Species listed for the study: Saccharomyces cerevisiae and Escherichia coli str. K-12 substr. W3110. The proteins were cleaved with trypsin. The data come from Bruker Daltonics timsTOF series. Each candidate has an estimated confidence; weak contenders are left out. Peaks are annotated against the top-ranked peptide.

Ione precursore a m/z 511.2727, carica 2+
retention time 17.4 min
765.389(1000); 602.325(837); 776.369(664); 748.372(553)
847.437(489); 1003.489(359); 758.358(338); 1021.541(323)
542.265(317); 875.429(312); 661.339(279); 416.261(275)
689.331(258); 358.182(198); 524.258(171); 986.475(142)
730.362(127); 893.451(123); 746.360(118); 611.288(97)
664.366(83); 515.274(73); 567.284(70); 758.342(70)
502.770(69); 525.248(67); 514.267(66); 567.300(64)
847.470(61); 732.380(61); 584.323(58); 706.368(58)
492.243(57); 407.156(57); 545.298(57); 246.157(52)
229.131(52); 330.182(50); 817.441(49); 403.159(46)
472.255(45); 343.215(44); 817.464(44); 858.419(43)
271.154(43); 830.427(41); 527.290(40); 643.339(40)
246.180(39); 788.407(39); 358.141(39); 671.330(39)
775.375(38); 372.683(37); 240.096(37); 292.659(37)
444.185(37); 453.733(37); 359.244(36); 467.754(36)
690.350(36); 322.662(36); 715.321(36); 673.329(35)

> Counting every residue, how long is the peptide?
The peptide has 9 residues.

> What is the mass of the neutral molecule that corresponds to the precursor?
Multiplying (m/z − 1.00728) by 2 gives a neutral mass of 1020.531 Da.

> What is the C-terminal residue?
Lysine (K)

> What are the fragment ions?
246.180: y2 +VK | 567.300: y5 +SFS | 664.366: y6 +P | 467.754: y8²⁺ +RN | 358.182: b3 +SRN | 542.265: b5 +PS | 689.331: b6 +F | 776.369: b7 +S | 875.429: b8 +V | 524.258: b5-H2O | 525.248: b5-NH3 | 671.330: b6-H2O | 758.358: b7-H2O | 858.419: b8-NH3 | 330.182: a3 | 514.267: a5 | 661.339: a6 | 748.372: a7 | 847.437: a8 | 1021.541: prec

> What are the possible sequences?
SRNPSFSVK - 99%

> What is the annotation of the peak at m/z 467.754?
m/z 467.754, ion y8²⁺, the last 8 residues (RNPSFSVK), charge 2+.

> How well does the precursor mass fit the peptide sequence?
Referenced to the computed m/z of 511.2749, the error is -4.3 ppm.

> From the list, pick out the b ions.
b3, b5, b6, b7 and b8.